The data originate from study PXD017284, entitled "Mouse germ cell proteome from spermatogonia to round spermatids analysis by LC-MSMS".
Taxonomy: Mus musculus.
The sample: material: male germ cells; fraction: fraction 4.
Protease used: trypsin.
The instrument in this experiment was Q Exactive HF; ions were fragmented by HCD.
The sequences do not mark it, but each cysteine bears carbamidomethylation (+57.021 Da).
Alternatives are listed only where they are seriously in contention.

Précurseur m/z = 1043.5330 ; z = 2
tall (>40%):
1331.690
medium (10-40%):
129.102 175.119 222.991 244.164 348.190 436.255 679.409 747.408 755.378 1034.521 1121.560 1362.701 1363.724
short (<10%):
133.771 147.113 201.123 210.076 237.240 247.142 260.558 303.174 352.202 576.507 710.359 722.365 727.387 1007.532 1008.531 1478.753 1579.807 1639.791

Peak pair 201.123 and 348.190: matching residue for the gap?
The match is phenylalanine (F): gap 147.067, residue mass 147.068.

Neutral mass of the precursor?
2085.051 Da, which is the difference m/z − 1.00728 multiplied by 2.

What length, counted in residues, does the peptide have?
Number of residues: 19.

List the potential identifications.
TVFVGNHPISGTEPYIAQR
Reliability: very strong

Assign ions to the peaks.
1331.690 y12
755.378 b7
747.408 y6
175.119 y1
348.190 b3
1121.560 y10
1034.521 y9
201.123 b2
727.387 a7
303.174 y2
247.142 int(VF)
1639.791 y15
710.359 b14-NH3^2

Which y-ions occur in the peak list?
y1, y2, y6, y9, y10, y12 and y15.